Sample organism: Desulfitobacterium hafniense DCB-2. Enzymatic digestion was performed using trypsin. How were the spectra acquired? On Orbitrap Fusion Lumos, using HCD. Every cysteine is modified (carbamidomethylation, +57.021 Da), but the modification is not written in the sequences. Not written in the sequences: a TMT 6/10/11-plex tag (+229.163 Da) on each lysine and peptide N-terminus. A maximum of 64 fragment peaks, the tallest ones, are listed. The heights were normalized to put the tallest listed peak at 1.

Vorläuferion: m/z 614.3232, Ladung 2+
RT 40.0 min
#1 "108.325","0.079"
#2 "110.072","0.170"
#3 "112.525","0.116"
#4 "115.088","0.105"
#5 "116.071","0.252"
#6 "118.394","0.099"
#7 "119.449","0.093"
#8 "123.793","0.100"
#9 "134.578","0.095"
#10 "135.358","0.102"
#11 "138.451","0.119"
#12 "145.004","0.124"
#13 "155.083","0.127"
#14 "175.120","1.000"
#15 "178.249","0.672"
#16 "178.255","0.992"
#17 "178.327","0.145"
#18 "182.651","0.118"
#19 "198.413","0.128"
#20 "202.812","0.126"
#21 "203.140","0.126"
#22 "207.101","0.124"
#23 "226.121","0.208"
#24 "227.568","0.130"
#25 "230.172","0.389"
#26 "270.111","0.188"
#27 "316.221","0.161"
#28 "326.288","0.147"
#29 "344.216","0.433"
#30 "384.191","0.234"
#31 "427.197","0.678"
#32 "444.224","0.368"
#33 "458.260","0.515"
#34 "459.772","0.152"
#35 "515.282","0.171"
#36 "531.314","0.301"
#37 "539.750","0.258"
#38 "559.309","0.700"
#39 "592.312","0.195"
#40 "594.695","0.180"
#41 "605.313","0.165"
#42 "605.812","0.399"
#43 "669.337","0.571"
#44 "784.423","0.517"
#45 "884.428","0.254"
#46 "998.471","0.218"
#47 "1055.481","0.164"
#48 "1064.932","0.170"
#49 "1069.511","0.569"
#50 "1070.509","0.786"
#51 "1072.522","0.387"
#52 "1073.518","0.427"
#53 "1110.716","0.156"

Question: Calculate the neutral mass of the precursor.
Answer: Using (m/z − 1.00728) × 2, the mass is 1226.632 Da.

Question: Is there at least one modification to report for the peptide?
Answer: The answer is no.

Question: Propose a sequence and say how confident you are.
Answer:
1. NNTPQPGDR, 95%

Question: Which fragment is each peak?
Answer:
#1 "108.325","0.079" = n/a
#2 "110.072","0.170" = n/a
#3 "112.525","0.116" = n/a
#4 "115.088","0.105" = n/a
#5 "116.071","0.252" = n/a
#6 "118.394","0.099" = n/a
#7 "119.449","0.093" = n/a
#8 "123.793","0.100" = n/a
#9 "134.578","0.095" = n/a
#10 "135.358","0.102" = n/a
#11 "138.451","0.119" = n/a
#12 "145.004","0.124" = n/a
#13 "155.083","0.127" = n/a
#14 "175.120","1.000" = y1
#15 "178.249","0.672" = n/a
#16 "178.255","0.992" = n/a
#17 "178.327","0.145" = n/a
#18 "182.651","0.118" = n/a
#19 "198.413","0.128" = n/a
#20 "202.812","0.126" = n/a
#21 "203.140","0.126" = n/a
#22 "207.101","0.124" = n/a
#23 "226.121","0.208" = n/a
#24 "227.568","0.130" = n/a
#25 "230.172","0.389" = whole tag
#26 "270.111","0.188" = PGD internal
#27 "316.221","0.161" = a1
#28 "326.288","0.147" = n/a
#29 "344.216","0.433" = b1
#30 "384.191","0.234" = n/a
#31 "427.197","0.678" = y4-17
#32 "444.224","0.368" = y4
#33 "458.260","0.515" = b2
#34 "459.772","0.152" = n/a
#35 "515.282","0.171" = n/a
#36 "531.314","0.301" = a3
#37 "539.750","0.258" = n/a
#38 "559.309","0.700" = b3
#39 "592.312","0.195" = n/a
#40 "594.695","0.180" = n/a
#41 "605.313","0.165" = precursor-18^2
#42 "605.812","0.399" = precursor-17^2
#43 "669.337","0.571" = y6
#44 "784.423","0.517" = b5
#45 "884.428","0.254" = y8
#46 "998.471","0.218" = n/a
#47 "1055.481","0.164" = n/a
#48 "1064.932","0.170" = n/a
#49 "1069.511","0.569" = n/a
#50 "1070.509","0.786" = n/a
#51 "1072.522","0.387" = n/a
#52 "1073.518","0.427" = n/a
#53 "1110.716","0.156" = n/a

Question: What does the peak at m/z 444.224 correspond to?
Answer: What appears at m/z 444.224 is y4, namely the last 4 residues (PGDR), charge 1+.

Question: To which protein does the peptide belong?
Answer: Selenide, water dikinase (selD, B8FWU2), residues 159 to 167.

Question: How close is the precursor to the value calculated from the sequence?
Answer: The calculated value is m/z 614.3176, and the resulting error is +9.1 ppm.

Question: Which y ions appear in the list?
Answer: y1, y4, y6 and y8.